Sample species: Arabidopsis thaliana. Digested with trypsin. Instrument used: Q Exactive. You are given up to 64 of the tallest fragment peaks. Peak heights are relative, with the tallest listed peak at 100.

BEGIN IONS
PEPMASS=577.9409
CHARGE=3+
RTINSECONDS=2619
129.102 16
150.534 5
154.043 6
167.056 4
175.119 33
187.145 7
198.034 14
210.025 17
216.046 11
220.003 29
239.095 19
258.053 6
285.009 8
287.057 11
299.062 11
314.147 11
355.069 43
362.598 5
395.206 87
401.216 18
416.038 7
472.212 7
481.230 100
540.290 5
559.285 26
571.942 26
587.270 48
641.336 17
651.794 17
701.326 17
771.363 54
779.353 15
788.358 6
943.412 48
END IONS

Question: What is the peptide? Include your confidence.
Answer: SSRVEPDGDMTRPER, probability 0.99

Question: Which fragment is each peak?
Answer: 175.119 (y1), 401.216 (y3), 395.206 (y6^2+), 481.230 (y8^2+), 587.270 (y10^2+), 651.794 (y11^2+), 701.326 (y12^2+), 559.285 (b5), 771.363 (b7), 943.412 (b9), 472.212 (b9^2+), 779.353 (b14^2+), 540.290 (y4-NH3), 641.336 (y5-NH3), 314.147 (b3-NH3), 571.942 (p-H2O^3+)

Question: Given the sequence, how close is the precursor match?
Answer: Against the calculated m/z of 577.9408, the error is +0.2 ppm.

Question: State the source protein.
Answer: LOW protein: zinc finger CCCH domain protein (MYN8.5, Q9LV05), residues 442 to 456 (not unique: other genes encoding it, 4).

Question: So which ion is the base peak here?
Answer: Ion y8^2+ is the peak at m/z 481.230: the last 8 residues (GDMTRPER), charge 2+.

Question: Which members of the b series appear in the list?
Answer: b5, b7, b9 and b14.